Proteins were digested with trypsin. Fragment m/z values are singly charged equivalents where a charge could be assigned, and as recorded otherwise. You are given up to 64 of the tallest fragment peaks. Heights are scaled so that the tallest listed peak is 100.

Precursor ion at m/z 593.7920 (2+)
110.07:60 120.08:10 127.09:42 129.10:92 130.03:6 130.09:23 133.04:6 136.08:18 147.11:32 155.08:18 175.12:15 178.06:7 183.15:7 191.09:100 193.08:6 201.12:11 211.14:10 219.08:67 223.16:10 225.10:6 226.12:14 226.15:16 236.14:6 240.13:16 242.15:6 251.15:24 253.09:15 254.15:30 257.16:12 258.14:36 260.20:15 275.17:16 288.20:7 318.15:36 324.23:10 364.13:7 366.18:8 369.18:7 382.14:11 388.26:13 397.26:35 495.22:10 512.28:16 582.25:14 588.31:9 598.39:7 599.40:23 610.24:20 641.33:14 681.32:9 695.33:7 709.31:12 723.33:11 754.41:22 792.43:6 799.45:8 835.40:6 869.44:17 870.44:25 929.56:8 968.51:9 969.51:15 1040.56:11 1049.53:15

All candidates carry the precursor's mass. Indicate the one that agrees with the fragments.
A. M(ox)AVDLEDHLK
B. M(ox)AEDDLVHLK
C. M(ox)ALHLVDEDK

A, sequence M(ox)AVDLEDHLK.

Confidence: 99%
Assigned peaks: immonium H (110.07), y1-H2O (129.10), y1-NH3 (130.09), y1 (147.11), b2-CH4SO (155.08), a2 (191.09), b2 (219.08), b3-CH4SO (254.15), y2 (260.20), b3 (318.15), int. EDH-H2O (364.13), int. DHL (366.18), b4-CH4SO (369.18), int. EDH (382.14), y3 (397.26), int. LEDH (495.22), y4 (512.28), y5 (641.33), y6 (754.41), y7 (869.44), y8 (968.51)